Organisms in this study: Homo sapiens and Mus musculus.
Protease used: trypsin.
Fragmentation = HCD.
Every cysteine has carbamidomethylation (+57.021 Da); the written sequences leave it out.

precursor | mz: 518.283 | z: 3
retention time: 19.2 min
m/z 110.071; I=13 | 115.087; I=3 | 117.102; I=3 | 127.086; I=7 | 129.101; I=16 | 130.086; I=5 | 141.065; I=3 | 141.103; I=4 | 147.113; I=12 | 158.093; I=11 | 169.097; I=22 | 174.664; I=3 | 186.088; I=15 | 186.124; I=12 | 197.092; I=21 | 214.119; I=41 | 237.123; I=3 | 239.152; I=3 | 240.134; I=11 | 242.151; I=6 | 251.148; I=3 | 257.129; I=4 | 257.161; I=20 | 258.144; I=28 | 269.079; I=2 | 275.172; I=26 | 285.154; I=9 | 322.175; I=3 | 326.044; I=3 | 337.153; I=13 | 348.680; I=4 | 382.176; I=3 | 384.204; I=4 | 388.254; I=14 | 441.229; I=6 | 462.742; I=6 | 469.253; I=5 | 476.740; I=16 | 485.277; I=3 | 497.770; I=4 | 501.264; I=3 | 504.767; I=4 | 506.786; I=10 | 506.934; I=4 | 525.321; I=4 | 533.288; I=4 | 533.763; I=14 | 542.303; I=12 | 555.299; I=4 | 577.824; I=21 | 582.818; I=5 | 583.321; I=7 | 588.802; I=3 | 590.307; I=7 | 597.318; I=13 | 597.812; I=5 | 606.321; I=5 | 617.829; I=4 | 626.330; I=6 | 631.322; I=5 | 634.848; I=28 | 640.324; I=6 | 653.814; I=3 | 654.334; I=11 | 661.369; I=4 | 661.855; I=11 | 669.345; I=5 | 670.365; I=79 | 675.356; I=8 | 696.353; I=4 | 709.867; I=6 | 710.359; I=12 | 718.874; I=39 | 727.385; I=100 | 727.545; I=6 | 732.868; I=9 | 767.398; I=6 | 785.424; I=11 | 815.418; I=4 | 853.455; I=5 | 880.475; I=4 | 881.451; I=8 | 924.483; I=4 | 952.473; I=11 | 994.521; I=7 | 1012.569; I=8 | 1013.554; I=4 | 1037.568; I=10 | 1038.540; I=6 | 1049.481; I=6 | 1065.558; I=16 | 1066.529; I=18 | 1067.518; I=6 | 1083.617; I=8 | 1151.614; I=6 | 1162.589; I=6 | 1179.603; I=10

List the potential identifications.
VNANAAARPYHIQK
Certainty: 0.99

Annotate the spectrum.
{"Imm-H": 110.071, "y1-H2O": 129.101, "y1-NH3": 130.086, "y1": 147.113, "int(NA-CO)": 158.093, "int(NA)": 186.088, "a2": 186.124, "b2-NH3": 197.092, "b2": 214.119, "int(IQ)": 242.151, "int(HI)": 251.148, "a3": 257.161, "y2-NH3": 258.144, "y2": 275.172, "b3": 285.154, "b4-NH3": 382.176, "y3": 388.254, "y8(2+)": 506.786, "y4": 525.321, "y9(2+)": 542.303, "y10(2+)": 577.824, "y11-NH3(2+)": 626.330, "b12-NH3(2+)": 631.322, "y11(2+)": 634.848, "y12-NH3(2+)": 661.855, "y12(2+)": 670.365, "y13-NH3(2+)": 718.874, "y13(2+)": 727.385, "y6": 785.424, "y8": 1012.569, "y9": 1083.617}

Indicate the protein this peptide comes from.
Long-chain-fatty-acid--CoA ligase ACSBG1 (Acsbg1, Q99PU5, Mus musculus), residues 665 to 678.

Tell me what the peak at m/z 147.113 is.
mz=147.113; ion=y1; description=the last residue (K), charge 1+